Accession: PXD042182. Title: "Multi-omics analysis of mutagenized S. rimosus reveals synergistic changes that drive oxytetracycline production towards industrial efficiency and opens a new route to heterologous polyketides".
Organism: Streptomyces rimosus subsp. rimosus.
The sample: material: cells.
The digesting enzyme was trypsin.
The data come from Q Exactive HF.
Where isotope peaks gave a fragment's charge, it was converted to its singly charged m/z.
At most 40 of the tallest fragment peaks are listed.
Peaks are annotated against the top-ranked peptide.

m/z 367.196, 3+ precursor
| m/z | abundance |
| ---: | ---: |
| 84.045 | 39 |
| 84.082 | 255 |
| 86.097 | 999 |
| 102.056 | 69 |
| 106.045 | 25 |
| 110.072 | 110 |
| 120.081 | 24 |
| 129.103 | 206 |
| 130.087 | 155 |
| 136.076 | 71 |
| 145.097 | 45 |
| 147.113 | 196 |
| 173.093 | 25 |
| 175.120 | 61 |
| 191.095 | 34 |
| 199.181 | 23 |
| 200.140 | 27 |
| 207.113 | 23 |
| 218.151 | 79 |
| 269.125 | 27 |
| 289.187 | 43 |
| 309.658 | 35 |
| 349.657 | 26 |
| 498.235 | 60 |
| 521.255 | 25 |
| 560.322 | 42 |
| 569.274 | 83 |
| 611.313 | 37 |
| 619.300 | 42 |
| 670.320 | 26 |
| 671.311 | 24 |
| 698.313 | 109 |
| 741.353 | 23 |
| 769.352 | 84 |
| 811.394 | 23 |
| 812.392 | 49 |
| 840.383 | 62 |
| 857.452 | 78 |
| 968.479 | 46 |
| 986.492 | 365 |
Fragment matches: {"y1": 147.113, "y2": 218.151, "y3": 289.187, "y3^2": 145.097, "y8": 857.452, "y9": 986.492, "b5": 611.313, "b7": 811.394, "y1-H2O": 129.103, "y1-NH3": 130.087, "y2-H2O": 200.140, "y9-H2O": 968.479, "int ERPD": 498.235, "immonium E-H2O": 84.045, "immonium K-NH3": 84.082, "immonium L/I": 86.097, "immonium E": 102.056}
Candidate peptides: {"IERPDAEAAK": "99%"}
Chemical formula: C46H78N14O17; Monoisotopic mass: 1098.5669 Da; Intensity explained: 72%; Bond coverage: 6 of 9; Protein: AAA ATPase forming ring-shaped complexes (arc, A0ABY3ZAC1); Precursor neutral mass: 1098.566 Da; Stretches of unproven order: R3-D5, A6-E7